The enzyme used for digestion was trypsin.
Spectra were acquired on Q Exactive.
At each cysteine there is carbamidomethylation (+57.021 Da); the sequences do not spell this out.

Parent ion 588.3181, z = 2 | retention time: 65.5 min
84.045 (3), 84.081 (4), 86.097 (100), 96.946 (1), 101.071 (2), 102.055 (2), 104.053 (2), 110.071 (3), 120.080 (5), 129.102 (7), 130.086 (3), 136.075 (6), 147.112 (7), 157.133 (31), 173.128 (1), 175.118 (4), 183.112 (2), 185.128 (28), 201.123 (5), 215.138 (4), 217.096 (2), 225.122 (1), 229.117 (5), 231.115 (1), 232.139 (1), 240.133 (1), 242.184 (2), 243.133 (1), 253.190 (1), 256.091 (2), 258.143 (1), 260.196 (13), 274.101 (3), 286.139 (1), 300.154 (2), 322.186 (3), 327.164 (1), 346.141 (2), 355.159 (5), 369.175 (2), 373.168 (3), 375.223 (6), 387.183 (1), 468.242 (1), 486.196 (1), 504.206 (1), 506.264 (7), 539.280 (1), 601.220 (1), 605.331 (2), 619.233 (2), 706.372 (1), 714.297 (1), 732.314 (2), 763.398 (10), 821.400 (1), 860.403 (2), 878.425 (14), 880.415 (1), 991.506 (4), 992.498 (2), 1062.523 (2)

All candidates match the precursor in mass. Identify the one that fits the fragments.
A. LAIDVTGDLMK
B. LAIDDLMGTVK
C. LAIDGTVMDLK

C, sequence LAIDGTVMDLK. Per candidate, the matched b and y ions number 6 for A, 5 for B and 10 for C.

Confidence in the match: 99%
Interpreted peaks: {"84.081": "imm K-NH3", "86.097": "imm L/I", "104.053": "imm M", "129.102": "y1-H2O", "130.086": "y1-NH3", "147.112": "y1", "157.133": "a2", "173.128": "internal-TV-CO", "183.112": "internal-TV-H2O", "185.128": "b2", "201.123": "internal-TV", "229.117": "internal-ID", "231.115": "internal-VM", "240.133": "internal-GTV-H2O", "242.184": "y2-H2O", "256.091": "internal-DGT-H2O", "258.143": "internal-GTV", "260.196": "y2", "274.101": "internal-DGT", "286.139": "internal-IDG", "300.154": "internal-AID", "346.141": "internal-VMD", "373.168": "internal-DGTV", "375.223": "y3", "387.183": "internal-IDGT", "506.264": "y4", "605.331": "y5", "706.372": "y6", "763.398": "y7", "878.425": "y8", "991.506": "y9"}